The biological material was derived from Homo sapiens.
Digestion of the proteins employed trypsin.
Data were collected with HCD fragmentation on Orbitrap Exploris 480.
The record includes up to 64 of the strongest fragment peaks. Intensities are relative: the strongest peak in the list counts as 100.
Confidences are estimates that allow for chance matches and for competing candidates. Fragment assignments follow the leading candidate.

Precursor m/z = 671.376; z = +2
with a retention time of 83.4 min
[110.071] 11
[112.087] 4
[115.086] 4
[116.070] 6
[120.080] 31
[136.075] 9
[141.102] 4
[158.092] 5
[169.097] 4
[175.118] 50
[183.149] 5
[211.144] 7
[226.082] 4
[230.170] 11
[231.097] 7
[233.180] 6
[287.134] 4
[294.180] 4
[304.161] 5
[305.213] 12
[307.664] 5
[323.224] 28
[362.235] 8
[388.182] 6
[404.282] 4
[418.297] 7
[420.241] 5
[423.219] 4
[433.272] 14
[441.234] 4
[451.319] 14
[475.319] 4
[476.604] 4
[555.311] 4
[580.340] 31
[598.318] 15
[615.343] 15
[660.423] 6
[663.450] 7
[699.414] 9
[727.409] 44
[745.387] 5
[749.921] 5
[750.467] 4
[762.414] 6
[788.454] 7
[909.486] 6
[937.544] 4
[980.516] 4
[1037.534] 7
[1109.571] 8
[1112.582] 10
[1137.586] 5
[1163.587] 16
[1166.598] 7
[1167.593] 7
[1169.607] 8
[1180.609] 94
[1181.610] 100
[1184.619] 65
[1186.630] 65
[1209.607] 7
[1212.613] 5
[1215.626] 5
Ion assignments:
y1 +R 175.118
y2 +E 304.161
y5 +PLT 615.343
y6 +F 762.414
y7 +F 909.486
y8 +A 980.516
b1 +(+304.21)-G 362.235
b2 +A 433.272
b3 +F 580.340
b4 +F 727.409
b6 +PL 937.544
y1-17 158.092
y2-17 287.134
y3-17 388.182
y5-17 598.318
y6-17 745.387
a4 699.414
PLTE internal 441.234
Imm-R-17 112.087
Imm-F 120.080
cleaved tag 305.213
Candidate peptides:
- (+304.21)-GAFFPLTER, 99%
PTMs: a TMTpro tag on the N-terminus | Calculated monoisotopic mass: 1340.7413 Da | Share of listed intensity explained: 32% | From protein: Phospholipid transfer protein (PLTP, P55058) | Organism: Homo sapiens | Stretches of unproven order: P5-L6